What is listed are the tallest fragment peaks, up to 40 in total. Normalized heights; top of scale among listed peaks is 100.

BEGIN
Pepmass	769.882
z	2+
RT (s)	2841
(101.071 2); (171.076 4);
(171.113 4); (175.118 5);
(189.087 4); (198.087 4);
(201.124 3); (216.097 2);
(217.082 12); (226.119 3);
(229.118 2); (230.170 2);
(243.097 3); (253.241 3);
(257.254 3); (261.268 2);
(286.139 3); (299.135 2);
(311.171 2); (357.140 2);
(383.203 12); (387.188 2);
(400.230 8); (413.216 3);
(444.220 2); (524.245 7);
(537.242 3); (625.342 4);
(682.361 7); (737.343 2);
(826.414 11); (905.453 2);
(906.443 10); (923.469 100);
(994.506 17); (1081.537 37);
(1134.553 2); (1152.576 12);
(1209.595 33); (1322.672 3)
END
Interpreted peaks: y1 (175.118), y3 (400.230), y5 (625.342), y6 (682.361), y8 (826.414), y9 (923.469), y10 (994.506), y11 (1081.537), y12 (1152.576), y13 (1209.595), y14 (1322.672), b2 (217.082), b4 (387.188), y3-17 (383.203), y9-18 (905.453), y9-17 (906.443), a2 (189.087), internal IG (171.113), internal GAS-18 (198.087), internal DI-28 (201.124), internal GAS (216.097), internal PQ (226.119), internal DI (229.118), internal DIG (286.139), internal PGSG (299.135), internal PGSGPQ (524.245), Q immonium (101.071)
Leading candidate: TDIGASAPGSGPQPQR
ID confidence: 0.99
Mods: none
Bond coverage: 11 of 15
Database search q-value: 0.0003
Source protein: Uncharacterized protein (MGAL_10B020945, A0A8B6FME8)
Organism: Mytilus galloprovincialis
Measured neutral mass: 1537.749 Da

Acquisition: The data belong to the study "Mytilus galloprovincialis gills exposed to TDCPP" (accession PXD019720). Species sampled: Mytilus galloprovincialis. Sample details: run type: fraction series; material: gills; mixed conditions: control, solvent control (acetone) and TDCPP 10 µg/L at 7 and 28 days; extract: high pH reversed-phase peptide fraction; fraction: fraction 1. Cleavage enzyme: trypsin. MS instrument: LTQ Orbitrap Elite.